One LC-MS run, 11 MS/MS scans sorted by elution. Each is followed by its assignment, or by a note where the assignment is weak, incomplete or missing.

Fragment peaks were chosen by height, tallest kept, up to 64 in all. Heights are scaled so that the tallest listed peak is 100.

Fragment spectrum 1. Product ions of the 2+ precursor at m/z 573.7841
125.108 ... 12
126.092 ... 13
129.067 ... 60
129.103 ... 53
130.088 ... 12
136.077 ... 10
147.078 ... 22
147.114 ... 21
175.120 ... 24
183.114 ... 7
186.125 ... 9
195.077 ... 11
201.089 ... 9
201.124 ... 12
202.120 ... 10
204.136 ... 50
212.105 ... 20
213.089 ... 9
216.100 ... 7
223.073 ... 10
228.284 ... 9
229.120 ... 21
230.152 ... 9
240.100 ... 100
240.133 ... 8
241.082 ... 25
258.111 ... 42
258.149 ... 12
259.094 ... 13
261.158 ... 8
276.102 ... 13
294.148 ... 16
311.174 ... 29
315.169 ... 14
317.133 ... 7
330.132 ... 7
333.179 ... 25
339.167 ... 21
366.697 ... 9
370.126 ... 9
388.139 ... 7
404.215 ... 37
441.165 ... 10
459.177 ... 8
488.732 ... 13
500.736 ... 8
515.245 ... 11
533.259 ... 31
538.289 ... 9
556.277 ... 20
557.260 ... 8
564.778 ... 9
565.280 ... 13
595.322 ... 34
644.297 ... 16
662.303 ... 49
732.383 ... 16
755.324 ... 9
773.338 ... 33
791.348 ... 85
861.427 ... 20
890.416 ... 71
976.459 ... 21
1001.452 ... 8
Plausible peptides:
1. K[Acetyl]DEHGYISR 0.35
Fragment matches: 126.092 -> imm. K(ac)-NH3, 136.077 -> imm. Y, 175.120 -> y1, 258.149 -> a2, 366.697 -> y6^2, 488.732 -> y8^2, 564.778 -> precursor-H2O^2, 595.322 -> y5, 732.383 -> y6, 861.427 -> y7, 976.459 -> y8

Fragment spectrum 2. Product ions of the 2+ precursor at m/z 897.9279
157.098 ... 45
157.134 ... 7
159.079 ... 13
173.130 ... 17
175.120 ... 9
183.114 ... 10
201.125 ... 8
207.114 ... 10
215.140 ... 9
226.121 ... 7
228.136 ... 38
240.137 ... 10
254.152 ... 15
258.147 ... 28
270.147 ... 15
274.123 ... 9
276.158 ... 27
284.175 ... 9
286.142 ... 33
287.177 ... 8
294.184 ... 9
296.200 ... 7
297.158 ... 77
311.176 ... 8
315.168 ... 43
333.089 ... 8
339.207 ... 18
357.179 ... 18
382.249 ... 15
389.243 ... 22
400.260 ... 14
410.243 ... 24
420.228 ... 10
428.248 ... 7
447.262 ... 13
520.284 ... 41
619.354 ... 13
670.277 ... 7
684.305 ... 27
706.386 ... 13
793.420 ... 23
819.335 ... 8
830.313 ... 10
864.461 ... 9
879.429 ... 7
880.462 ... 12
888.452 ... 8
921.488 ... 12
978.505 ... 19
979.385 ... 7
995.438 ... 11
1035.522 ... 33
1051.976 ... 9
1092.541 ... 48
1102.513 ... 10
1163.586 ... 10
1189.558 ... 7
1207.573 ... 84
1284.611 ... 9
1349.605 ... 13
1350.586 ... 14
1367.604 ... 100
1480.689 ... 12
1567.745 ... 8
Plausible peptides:
1. GVASIC[Carbamidomethyl]N[Deamidated]GGGGASSVMIEK 0.99
Theoretical neutral mass: 1793.8288 Da
Matched intensity: 68%
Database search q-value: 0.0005
Fragment matches: 157.098 -> b2, 159.079 -> int. AS, 173.130 -> int. SI-CO, 183.114 -> int. SI-H2O, 201.125 -> int. SI, 228.136 -> b3, 258.147 -> y2-H2O, 274.123 -> int. IC[Carbamidomethyl], 276.158 -> y2, 297.158 -> b4-H2O, 315.168 -> b4, 333.089 -> int. C[Carbamidomethyl]N[Deamidated]G, 389.243 -> y3, 410.243 -> b5-H2O, 520.284 -> y4, 619.354 -> y5, 684.305 -> y14^2, 706.386 -> y6, 793.420 -> y7, 864.461 -> y8, 978.505 -> y10, 1035.522 -> y11, 1092.541 -> y12, 1189.558 -> y13-H2O, 1207.573 -> y13, 1349.605 -> y14-H2O, 1350.586 -> y14-NH3, 1367.604 -> y14, 1480.689 -> y15

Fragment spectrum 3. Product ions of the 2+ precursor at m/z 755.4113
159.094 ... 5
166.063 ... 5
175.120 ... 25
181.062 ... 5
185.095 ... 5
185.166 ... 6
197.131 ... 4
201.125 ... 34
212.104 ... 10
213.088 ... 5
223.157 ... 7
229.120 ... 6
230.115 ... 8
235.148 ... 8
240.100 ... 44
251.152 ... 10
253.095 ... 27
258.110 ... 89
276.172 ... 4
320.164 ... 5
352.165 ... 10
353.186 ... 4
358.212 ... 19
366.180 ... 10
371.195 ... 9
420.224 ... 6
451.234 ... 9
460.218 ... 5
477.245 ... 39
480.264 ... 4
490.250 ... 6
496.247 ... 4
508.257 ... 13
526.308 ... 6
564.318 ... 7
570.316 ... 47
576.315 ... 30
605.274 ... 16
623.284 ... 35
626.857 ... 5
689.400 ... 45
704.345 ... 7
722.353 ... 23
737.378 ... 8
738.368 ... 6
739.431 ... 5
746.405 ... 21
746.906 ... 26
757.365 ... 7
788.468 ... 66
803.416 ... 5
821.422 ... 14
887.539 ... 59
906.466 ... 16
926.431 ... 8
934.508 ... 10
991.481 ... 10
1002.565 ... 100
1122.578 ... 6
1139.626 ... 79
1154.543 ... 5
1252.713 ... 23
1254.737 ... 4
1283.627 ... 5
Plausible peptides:
1. [Acetyl]-SQIHDVVLVGGSTR 0.90
Theoretical neutral mass: 1508.7947 Da
Matched intensity: 82%
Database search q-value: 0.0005
Fragment matches: 175.120 -> y1, 223.157 -> int. IH-CO, 230.115 -> a2, 240.100 -> b2-H2O, 251.152 -> int. IH, 253.095 -> int. HD, 258.110 -> b2, 276.172 -> y2, 352.165 -> int. HDV, 353.186 -> b3-H2O, 366.180 -> int. IHD, 371.195 -> b3, 420.224 -> y4, 451.234 -> int. HDVV, 460.218 -> y5-NH3, 477.245 -> y5, 480.264 -> a4, 490.250 -> b4-H2O, 508.257 -> b4, 570.316 -> y11^2, 576.315 -> y6, 605.274 -> b5-H2O, 623.284 -> b5, 626.857 -> y12^2, 689.400 -> y7, 704.345 -> b6-H2O, 722.353 -> b6, 746.405 -> precursor-H2O^2, 746.906 -> precursor-H2O^2 isotope, 788.468 -> y8, 803.416 -> b7-H2O, 821.422 -> b7, 887.539 -> y9, 934.508 -> b8, 1002.565 -> y10, 1139.626 -> y11, 1252.713 -> y12

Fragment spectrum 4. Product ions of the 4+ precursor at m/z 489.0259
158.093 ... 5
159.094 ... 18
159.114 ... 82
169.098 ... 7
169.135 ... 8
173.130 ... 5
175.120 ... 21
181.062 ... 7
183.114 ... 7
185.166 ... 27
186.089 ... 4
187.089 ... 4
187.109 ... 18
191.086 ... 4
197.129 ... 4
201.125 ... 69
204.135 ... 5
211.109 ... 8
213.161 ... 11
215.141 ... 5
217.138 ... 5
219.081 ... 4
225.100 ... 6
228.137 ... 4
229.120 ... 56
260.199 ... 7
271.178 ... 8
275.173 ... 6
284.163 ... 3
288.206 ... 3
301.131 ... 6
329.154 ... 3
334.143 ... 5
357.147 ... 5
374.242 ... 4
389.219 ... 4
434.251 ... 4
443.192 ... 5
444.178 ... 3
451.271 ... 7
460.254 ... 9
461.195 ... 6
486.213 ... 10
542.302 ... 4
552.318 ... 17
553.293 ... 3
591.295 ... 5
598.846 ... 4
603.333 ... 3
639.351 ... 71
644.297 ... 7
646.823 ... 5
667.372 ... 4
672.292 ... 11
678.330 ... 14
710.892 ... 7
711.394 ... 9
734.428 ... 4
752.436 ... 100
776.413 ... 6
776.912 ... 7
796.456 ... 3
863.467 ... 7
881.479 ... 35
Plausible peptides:
1. SVVLMSHLGRPDGQVNLK via the M+3 peak 0.90
Theoretical neutral mass: 1949.0517 Da
Matched intensity: 20%
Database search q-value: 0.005
Fragment matches: 159.114 -> a2, 169.098 -> b2-H2O, 187.109 -> b2, 260.199 -> y2, 374.242 -> y3, 434.251 -> b8^2, 542.302 -> y10^2, 598.846 -> y11^2, 667.372 -> y12^2, 710.892 -> y13^2, 711.394 -> y13^2 isotope, 776.413 -> y14^2, 776.912 -> y14^2 isotope

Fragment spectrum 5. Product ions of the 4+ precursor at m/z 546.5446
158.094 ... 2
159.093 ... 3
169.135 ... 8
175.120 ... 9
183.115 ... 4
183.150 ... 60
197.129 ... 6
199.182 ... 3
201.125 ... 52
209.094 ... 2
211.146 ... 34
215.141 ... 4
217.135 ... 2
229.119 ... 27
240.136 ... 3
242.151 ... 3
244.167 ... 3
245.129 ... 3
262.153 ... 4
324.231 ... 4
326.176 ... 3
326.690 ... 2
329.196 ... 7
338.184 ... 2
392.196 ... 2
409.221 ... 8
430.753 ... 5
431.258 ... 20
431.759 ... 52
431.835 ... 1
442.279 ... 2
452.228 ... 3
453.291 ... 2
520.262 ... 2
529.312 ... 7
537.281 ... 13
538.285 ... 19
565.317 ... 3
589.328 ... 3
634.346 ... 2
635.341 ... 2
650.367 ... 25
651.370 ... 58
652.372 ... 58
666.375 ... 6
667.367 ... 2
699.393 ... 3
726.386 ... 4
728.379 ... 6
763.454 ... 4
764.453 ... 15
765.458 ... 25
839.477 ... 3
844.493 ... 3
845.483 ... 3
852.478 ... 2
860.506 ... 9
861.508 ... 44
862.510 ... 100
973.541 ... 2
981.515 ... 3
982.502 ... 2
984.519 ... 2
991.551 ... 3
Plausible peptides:
1. ELEKPFLM[Oxidation]PVESVHSIPGR via the M+2 peak 0.90
Theoretical neutral mass: 2180.1300 Da
Matched intensity: 7%
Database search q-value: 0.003
Species: Bombyx mori
Fragment matches: 158.094 -> y1-NH3, 175.120 -> y1, 215.141 -> a2, 329.196 -> y3, 442.279 -> y4, 529.312 -> y5, 589.328 -> y11^2, 666.375 -> y6, 726.386 -> b6-H2O, 839.477 -> b7-H2O, 852.478 -> y8, 981.515 -> y9

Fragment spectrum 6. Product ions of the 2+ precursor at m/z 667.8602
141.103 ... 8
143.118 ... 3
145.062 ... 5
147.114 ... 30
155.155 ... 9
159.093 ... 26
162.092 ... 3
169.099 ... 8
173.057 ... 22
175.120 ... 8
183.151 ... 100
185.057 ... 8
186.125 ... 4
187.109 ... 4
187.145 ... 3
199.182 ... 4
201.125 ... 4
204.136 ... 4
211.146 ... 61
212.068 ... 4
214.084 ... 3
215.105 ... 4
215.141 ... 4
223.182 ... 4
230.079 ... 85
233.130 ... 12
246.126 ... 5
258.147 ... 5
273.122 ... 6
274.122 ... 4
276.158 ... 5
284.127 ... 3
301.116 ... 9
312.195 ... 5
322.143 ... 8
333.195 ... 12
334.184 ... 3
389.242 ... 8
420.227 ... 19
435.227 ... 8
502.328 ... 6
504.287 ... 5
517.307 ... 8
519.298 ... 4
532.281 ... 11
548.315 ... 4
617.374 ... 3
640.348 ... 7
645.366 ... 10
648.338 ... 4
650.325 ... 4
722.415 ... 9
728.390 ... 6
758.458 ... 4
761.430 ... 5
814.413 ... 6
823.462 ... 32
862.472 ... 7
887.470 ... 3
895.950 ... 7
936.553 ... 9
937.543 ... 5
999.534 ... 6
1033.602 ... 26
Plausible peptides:
1. DGGAPITGYIIEK via the M+1 peak 0.99
Theoretical neutral mass: 1332.6925 Da
Matched intensity: 43%
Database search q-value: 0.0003
Fragment matches: 145.062 -> a2, 147.114 -> y1, 173.057 -> b2, 212.068 -> b3-H2O, 230.079 -> b3, 258.147 -> y2-H2O, 273.122 -> a4, 276.158 -> y2, 301.116 -> b4, 312.195 -> int. PIT, 322.143 -> int. TGY, 389.242 -> y3, 435.227 -> int. ITGY, 502.328 -> y4, 517.307 -> y9^2, 532.281 -> int. PITGY, 645.366 -> int. PITGYI, 722.415 -> y6, 823.462 -> y7, 936.553 -> y8, 1033.602 -> y9

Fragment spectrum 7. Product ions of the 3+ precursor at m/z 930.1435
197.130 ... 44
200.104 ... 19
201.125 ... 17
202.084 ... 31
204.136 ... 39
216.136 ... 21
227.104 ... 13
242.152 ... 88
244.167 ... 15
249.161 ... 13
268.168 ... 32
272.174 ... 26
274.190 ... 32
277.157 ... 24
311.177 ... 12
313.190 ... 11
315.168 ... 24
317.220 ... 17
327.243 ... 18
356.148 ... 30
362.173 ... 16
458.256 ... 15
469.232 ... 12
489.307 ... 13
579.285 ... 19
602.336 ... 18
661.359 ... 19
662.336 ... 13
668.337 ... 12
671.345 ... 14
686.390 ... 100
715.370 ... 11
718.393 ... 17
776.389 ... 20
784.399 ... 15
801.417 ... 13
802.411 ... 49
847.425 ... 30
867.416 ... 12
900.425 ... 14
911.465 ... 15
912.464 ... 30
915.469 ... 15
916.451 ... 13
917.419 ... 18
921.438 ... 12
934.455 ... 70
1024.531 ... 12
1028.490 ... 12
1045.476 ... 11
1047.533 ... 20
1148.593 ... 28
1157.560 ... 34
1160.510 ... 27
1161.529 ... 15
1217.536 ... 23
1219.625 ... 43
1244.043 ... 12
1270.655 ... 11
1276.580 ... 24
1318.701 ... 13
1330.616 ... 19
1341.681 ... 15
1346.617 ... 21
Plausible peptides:
1. GMSKPVTTPEEIAQVATISAN[Deamidated]GDTAIGK via the M+1 peak 0.90
Theoretical neutral mass: 2786.4008 Da
Matched intensity: 45%
Species: Bombyx mori
Fragment matches: 204.136 -> y2, 242.152 -> int. AIG, 313.190 -> int. SKP, 317.220 -> y3, 356.148 -> int. PEE, 469.232 -> int. PEEI, 489.307 -> y5, 579.285 -> b11^2, 661.359 -> y7, 662.336 -> b13-H2O^2, 671.345 -> b13^2, 715.370 -> y15-NH3^2, 776.389 -> y8, 784.399 -> b8-H2O, 802.411 -> b8, 847.425 -> y9, 916.451 -> y10-H2O, 917.419 -> y10-NH3, 934.455 -> y10, 1047.533 -> y11, 1148.593 -> y12, 1157.560 -> b11, 1219.625 -> y13, 1270.655 -> b12, 1318.701 -> y14, 1341.681 -> b13

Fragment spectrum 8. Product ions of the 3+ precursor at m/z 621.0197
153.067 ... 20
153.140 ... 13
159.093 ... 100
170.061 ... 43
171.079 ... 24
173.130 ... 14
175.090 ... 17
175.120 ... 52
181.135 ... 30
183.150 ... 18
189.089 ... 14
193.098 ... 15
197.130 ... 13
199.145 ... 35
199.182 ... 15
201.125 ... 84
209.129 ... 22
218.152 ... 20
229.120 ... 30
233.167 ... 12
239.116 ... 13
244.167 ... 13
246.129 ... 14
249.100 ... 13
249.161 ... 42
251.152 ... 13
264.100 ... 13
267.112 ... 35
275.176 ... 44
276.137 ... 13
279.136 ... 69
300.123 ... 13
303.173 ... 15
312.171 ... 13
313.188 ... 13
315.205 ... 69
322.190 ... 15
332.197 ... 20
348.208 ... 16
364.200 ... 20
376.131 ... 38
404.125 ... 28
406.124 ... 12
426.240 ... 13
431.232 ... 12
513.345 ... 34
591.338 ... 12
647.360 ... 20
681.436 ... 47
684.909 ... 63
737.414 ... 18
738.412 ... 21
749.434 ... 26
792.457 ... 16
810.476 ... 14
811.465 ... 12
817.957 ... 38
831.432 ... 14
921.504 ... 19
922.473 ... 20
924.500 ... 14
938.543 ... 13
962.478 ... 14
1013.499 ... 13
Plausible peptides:
1. [Acetyl]-ALHEPERPFLAILGGAK 0.25
Fragment matches: 199.145 -> a2, 201.125 -> y2-NH3, 209.129 -> b2-H2O, 218.152 -> y2, 275.176 -> y3, 315.205 -> y7^2, 332.197 -> y4, 364.200 -> b3, 684.909 -> y13^2, 749.434 -> y14^2, 817.957 -> y15^2

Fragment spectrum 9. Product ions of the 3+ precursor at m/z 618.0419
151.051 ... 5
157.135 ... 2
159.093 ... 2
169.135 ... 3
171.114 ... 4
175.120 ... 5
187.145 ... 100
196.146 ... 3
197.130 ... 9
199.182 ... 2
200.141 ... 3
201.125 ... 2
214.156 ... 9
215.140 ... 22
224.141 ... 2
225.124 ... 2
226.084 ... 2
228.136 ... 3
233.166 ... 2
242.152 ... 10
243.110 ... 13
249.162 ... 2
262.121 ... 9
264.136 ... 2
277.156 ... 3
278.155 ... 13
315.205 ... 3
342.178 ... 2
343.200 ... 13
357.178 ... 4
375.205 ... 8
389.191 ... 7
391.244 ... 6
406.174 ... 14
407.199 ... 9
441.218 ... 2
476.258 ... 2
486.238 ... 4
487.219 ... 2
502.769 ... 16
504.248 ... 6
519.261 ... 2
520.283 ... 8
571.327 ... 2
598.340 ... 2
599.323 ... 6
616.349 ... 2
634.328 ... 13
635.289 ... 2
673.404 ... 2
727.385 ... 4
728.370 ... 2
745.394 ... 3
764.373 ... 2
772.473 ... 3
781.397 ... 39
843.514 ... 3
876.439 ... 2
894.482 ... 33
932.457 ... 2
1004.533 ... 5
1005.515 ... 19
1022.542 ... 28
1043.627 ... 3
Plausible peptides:
1. LGANAILGVSLAVAK[Carbamidomethyl]AGAAK 0.35
Fragment matches: 171.114 -> b2, 200.141 -> y2-H2O, 201.125 -> y2-NH3, 214.156 -> a3, 224.141 -> b3-H2O, 242.152 -> b3, 673.404 -> y7, 772.473 -> y8, 843.514 -> y9, 1043.627 -> y11

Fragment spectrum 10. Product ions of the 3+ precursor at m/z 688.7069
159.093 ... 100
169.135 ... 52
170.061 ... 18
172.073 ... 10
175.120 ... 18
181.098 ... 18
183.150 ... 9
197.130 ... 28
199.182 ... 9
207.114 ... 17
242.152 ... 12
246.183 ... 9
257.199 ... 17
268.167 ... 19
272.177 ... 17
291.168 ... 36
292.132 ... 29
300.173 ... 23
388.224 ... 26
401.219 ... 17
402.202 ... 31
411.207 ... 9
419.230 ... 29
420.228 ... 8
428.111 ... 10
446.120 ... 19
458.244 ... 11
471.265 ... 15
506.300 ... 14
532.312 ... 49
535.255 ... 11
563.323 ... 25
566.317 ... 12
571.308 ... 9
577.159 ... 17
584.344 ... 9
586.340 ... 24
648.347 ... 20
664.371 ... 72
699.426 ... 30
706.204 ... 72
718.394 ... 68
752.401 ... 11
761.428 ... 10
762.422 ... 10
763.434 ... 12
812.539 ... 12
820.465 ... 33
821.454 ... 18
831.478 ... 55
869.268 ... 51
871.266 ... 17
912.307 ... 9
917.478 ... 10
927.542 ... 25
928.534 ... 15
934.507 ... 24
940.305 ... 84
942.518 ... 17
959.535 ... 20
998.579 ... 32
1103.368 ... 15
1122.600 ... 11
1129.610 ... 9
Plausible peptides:
1. KPFNVLIDAMNGVTGPYVK via the M+1 peak 0.98
Theoretical neutral mass: 2062.0921 Da
Matched intensity: 21%
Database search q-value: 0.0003
Species: Bombyx mori
Fragment matches: 246.183 -> y2, 458.244 -> int. PFNV, 506.300 -> y4, 563.323 -> y5, 586.340 -> b5, 664.371 -> y6, 699.426 -> b6, 763.434 -> y7, 820.465 -> y8, 917.478 -> y9-NH3, 927.542 -> b8, 934.507 -> y9, 998.579 -> b9, 1129.610 -> b10

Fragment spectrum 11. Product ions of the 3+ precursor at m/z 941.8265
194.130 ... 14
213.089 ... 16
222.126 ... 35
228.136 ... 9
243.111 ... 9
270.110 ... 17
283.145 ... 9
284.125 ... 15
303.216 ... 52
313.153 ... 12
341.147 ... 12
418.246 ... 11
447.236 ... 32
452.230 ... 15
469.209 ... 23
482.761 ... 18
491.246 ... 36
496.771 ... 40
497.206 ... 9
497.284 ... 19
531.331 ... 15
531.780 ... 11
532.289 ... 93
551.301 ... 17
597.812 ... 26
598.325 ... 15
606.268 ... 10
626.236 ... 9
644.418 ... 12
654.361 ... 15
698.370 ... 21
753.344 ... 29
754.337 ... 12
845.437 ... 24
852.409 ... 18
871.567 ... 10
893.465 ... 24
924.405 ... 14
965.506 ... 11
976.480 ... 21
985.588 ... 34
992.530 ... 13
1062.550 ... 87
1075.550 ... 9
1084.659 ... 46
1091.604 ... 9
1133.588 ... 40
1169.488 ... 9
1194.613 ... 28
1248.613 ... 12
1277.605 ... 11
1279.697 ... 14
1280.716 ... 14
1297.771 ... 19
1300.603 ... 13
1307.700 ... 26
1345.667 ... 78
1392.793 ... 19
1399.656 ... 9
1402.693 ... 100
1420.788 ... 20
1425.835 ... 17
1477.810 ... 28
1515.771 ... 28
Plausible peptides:
1. GPARPTGGAGAVAMLIGPDAPLVFDC[Carbamidomethyl]GVR via the M+1 peak 0.99
Theoretical neutral mass: 2821.4367 Da
Matched intensity: 64%
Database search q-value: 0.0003
Species: Bombyx mori
Fragment matches: 213.089 -> int. PD, 228.136 -> int. GAV, 243.111 -> int. GGAG, 270.110 -> int. GPD, 284.125 -> int. PDA, 313.153 -> int. PTGG, 341.147 -> int. GPDA, 447.236 -> b11^2, 491.246 -> y4, 496.771 -> b12^2, 531.780 -> y9^2, 532.289 -> b13^2, 597.812 -> b14^2, 606.268 -> y5, 654.361 -> b15^2, 753.344 -> y6, 845.437 -> b19^2, 852.409 -> y7, 893.465 -> b11, 965.506 -> y8, 992.530 -> b12, 1062.550 -> y9, 1133.588 -> y10, 1194.613 -> b14, 1248.613 -> y11, 1279.697 -> a15, 1307.700 -> b15, 1345.667 -> y12, 1392.793 -> a16, 1402.693 -> y13, 1420.788 -> b16, 1477.810 -> b17, 1515.771 -> y14

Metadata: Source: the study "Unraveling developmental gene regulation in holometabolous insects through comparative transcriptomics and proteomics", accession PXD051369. The sample material stems from Bombyx mori. Conditions of this sample: material: whole animal; time: egg, freshly laid (white); stage: egg. The digest was prepared with trypsin. Note that the data were acquired on Orbitrap Exploris 480 with HCD fragmentation.